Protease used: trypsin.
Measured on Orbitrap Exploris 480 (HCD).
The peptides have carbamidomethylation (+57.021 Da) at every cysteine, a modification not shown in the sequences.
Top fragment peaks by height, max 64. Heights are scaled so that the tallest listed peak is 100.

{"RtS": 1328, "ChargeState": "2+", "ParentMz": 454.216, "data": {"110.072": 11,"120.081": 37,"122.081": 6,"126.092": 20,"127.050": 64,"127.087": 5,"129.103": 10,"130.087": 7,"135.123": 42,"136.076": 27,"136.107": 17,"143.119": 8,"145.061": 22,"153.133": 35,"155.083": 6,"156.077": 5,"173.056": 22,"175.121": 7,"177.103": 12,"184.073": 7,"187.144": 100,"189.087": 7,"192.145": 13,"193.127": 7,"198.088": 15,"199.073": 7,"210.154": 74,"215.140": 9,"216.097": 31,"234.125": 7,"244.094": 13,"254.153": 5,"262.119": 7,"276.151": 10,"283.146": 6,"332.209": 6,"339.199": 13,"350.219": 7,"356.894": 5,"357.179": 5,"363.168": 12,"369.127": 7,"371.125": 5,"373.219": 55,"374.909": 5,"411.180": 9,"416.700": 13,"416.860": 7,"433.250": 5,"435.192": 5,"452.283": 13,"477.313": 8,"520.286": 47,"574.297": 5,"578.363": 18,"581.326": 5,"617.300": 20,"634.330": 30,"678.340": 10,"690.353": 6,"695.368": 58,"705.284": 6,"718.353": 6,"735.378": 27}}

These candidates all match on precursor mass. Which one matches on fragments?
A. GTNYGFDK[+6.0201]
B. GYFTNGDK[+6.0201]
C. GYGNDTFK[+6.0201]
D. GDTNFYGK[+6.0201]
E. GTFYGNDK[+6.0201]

Answer: D (GDTNFYGK[+6.0201]). The number of matched b and y ions is 1 for A, 1 for B, 1 for C, 7 for D and 1 for E.

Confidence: secure, 99%
Matched peaks: 153.133: y1 | 210.154: y2 | 373.219: y3 | 520.286: y4 | 634.330: y5 | 735.378: y6 | 173.056: b2 | 135.123: y1-H2O | 136.107: y1-NH3 | 192.145: y2-H2O | 193.127: y2-NH3 | 617.300: y5-NH3 | 718.353: y6-NH3 | 416.700: y7-H2O++ | 145.061: a2 | 198.088: internal TN-H2O | 216.097: internal TN | 234.125: internal NF-CO | 262.119: internal NF | 363.168: internal TNF | 120.081: immonium F | 136.076: immonium Y